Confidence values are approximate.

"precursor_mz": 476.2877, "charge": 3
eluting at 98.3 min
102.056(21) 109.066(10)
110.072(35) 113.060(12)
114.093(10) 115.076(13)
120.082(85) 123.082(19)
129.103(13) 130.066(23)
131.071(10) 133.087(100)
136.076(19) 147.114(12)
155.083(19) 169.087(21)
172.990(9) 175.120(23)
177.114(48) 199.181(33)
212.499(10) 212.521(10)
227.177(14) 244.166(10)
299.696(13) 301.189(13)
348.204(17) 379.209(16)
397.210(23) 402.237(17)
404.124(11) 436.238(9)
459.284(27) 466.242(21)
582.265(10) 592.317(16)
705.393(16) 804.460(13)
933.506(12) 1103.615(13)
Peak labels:
147.114: y1
244.166: y2
301.189: y3
402.237: y4
592.317: y5
705.393: y6
804.460: y7
933.506: y8
1103.615: y10
227.177: b2
129.103: y1-18
199.181: a2
397.210: internal PGIE
102.056: Imm-E
What it could be:
* LLPGIEVLW(+3.99)TGPK [fairly confident]
Modifications: oxidation to kynurenine on W9 | Calculated mass: 1425.8232 Da | Precursor mass error: +12.7 ppm | Share of listed intensity explained: 27% | Bond coverage: 10 of 12 | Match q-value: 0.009 | Protein's organism: Homo sapiens | Residues whose order the peaks leave open: G4-I5

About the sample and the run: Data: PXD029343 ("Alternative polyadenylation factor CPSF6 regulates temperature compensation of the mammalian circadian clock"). The sample under study is from Homo sapiens. Experimental condition: strain: U-2 OS; material: cells. The enzyme used for digestion was trypsin. Mass spectrometer: Q Exactive HF. Fragmentation method: HCD.